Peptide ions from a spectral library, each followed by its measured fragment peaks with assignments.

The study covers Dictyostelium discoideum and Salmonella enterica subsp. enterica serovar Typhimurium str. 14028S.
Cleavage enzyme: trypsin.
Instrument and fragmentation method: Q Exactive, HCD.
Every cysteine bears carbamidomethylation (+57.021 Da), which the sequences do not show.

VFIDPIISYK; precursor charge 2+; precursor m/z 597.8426
(101.071,13)
(102.055,8)
(110.071,7)
(116.070,12)
(120.080,100) (F immonium)
(129.102,19) (y1-H2O+)
(130.086,13) (y1-NH3+)
(136.075,14) (Y immonium)
(143.118,4)
(147.112,17) (y1+)
(159.076,4)
(159.091,4)
(169.132,4)
(173.128,8) (internal IS-CO)
(175.070,3)
(175.119,15)
(183.112,4) (internal IS-H2O)
(183.149,12) (internal PI-CO)
(185.164,10)
(197.127,10)
(199.180,11) (internal II-CO)
(200.138,3)
(201.122,5) (internal IS)
(211.144,11) (internal PI)
(219.148,93) (a2+)
(226.154,4)
(227.174,5) (internal II)
(229.118,4) (internal ID)
(233.164,17)
(241.117,4)
(247.143,43) (b2+)
(271.127,11)
(310.176,7) (y2+)
(314.098,4)
(324.225,9) (internal PII)
(326.169,13) (internal IDP)
(357.066,3)
(360.718,10) (y6++)
(368.180,11)
(369.176,3)
(370.195,4)
(371.238,20)
(376.185,5) (internal FID)
(396.162,4)
(397.209,21) (y3+)
(411.257,4) (internal PIIS)
(439.253,12) (internal IDPI)
(474.301,8)
(496.237,11)
(500.280,14)
(510.291,17) (y4+)
(621.366,20)
(698.416,27)
(720.427,66) (y6+)
(734.450,8)
(809.437,3)
(826.473,16)
(835.453,27) (y7+)
(836.442,8)
(863.487,4)
(948.530,34) (y8+)
(981.475,3)
(1095.580,8)
(1096.612,4)
Assignment confidence: secure, 99%

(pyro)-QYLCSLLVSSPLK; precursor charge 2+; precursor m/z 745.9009
(119.049,44)
(120.081,45)
(133.043,30) (C(cam) immonium)
(157.038,22)
(179.035,23)
(211.143,27) (internal PL)
(256.210,19)
(258.107,25)
(289.116,21)
(313.779,21)
(350.690,22)
(357.249,51) (y3+)
(361.151,29) (internal LCS)
(388.185,100) (b3+)
(424.658,24)
(531.316,36) (y5+)
(548.210,23) (b4+)
(586.067,25)
(630.377,39) (y6+)
(743.470,41) (y7+)
(936.433,25)
(943.580,36) (y9+)
(1012.607,25)
Assignment confidence: secure, 99%

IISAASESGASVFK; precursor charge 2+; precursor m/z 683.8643
(102.055,2) (E immonium)
(120.081,8) (F immonium)
(126.721,2)
(126.731,2)
(129.102,6) (y1-H2O+)
(130.086,2) (y1-NH3+)
(131.081,6) (internal SA-CO)
(133.043,5)
(136.075,9)
(143.118,3)
(147.112,7) (y1+)
(159.076,12) (internal SA)
(160.042,2)
(169.098,3)
(173.129,4)
(175.118,7)
(178.053,10)
(199.180,100) (a2+)
(201.123,6)
(210.025,5)
(227.174,34) (b2+)
(230.113,7) (internal SAA)
(254.150,4) (internal ISA-H2O)
(270.109,2)
(272.162,3) (internal ISA)
(294.180,14) (y2+)
(296.195,8) (b3-H2O+)
(314.207,10) (b3+)
(315.205,4)
(325.186,2)
(330.177,2)
(343.196,10) (internal ISAA)
(367.234,4) (b4-H2O+)
(374.214,2)
(393.249,3) (y3+)
(428.177,3)
(480.282,11) (y4+)
(489.240,2)
(510.267,5)
(548.767,4)
(600.264,2)
(604.267,5)
(608.340,6) (y6+)
(609.332,8)
(643.271,3)
(695.369,19) (y7+)
(708.405,3)
(730.300,4)
(751.333,12)
(791.437,5)
(824.415,9) (y8+)
(829.366,2)
(911.444,30) (y9+)
(914.404,10)
(951.467,2)
(964.469,2) (y10-H2O+)
(969.485,3)
(982.481,22) (y10+)
(1053.515,16) (y11+)
(1082.484,7)
(1096.518,3)
(1122.533,5) (y12-H2O+)
(1140.549,67) (y12+)
(1253.623,4) (y13+)
Assignment confidence: secure, 99%

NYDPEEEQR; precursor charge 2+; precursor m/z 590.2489
(101.071,5) (Q immonium)
(102.055,4) (E immonium)
(110.071,19)
(129.102,19)
(130.086,5)
(136.075,33) (Y immonium)
(143.118,4)
(146.061,4)
(147.112,7)
(159.112,44)
(163.653,3)
(169.097,5)
(175.119,13) (y1+)
(178.053,20)
(186.122,7)
(187.107,6)
(187.144,7)
(210.023,4)
(214.118,15)
(228.062,3)
(233.091,15)
(247.106,4)
(250.118,59) (a2+)
(261.086,17) (b2-NH3+)
(270.143,4)
(278.112,24) (b2+)
(286.191,4)
(292.139,5)
(303.175,6) (y2+)
(320.133,8)
(343.158,8)
(344.161,9)
(376.116,5) (b3-NH3+)
(382.705,4)
(393.139,14) (b3+)
(394.181,23) (y6++)
(441.709,4)
(449.173,7)
(498.743,6)
(520.211,6)
(546.259,6)
(561.257,4) (y4+)
(572.272,7)
(585.311,5)
(726.334,4)
(730.379,15)
(787.355,100) (y6+)
(850.463,4)
(859.423,8)
(902.377,23) (y7+)
(1075.416,9)
Assignment confidence: secure, 98%

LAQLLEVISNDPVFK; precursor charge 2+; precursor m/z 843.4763
(101.071,20) (Q immonium)
(110.071,6)
(120.080,31) (F immonium)
(124.839,4)
(129.101,6) (y1-H2O+)
(129.364,4)
(130.086,5) (y1-NH3+)
(135.591,5)
(136.075,27)
(143.117,32)
(147.112,10) (y1+)
(151.217,4)
(169.133,4)
(173.092,4)
(175.119,8)
(185.128,7) (b2+)
(187.071,4)
(197.127,5)
(199.179,8)
(200.102,5)
(201.122,6)
(214.153,5)
(224.314,6)
(227.174,8)
(234.223,4)
(235.442,4)
(241.658,4)
(242.147,4)
(256.070,4)
(256.200,50)
(284.195,64)
(294.180,17) (y2+)
(300.126,4)
(313.185,52) (b3+)
(338.209,5)
(342.199,20) (internal LEV)
(397.281,15)
(426.268,16) (b4+)
(455.281,7) (internal LLEV)
(490.300,51) (y4+)
(512.243,6)
(512.307,100)
(513.233,6)
(561.231,5)
(597.392,8)
(625.389,19)
(645.262,5)
(668.393,6) (b6+)
(719.345,4)
(806.400,32) (y7+)
(860.410,5)
(919.483,35) (y8+)
(1018.540,21) (y9+)
(1042.246,5)
(1147.584,25) (y10+)
(1260.659,25)
(1373.752,8) (y12+)
Assignment confidence: secure, 99%